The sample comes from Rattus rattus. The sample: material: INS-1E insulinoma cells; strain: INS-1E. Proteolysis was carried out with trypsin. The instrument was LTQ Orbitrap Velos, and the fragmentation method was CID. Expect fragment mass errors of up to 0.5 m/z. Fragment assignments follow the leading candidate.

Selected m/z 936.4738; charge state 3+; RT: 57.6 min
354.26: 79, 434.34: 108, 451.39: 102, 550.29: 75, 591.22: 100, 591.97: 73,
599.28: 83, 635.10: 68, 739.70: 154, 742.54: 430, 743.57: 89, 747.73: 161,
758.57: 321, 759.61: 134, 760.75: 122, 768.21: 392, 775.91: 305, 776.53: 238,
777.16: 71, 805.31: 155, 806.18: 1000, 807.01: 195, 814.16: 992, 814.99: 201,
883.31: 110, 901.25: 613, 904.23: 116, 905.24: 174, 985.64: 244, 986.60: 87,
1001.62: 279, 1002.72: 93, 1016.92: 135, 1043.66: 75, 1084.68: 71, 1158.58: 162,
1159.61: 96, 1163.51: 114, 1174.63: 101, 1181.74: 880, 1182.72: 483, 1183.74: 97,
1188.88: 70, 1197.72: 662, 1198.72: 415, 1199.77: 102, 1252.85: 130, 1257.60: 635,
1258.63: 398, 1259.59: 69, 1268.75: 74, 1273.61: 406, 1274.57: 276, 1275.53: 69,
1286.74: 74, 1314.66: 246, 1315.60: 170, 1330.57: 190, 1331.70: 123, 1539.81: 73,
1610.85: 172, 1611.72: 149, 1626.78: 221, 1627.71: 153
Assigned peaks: none made
Best match: not identified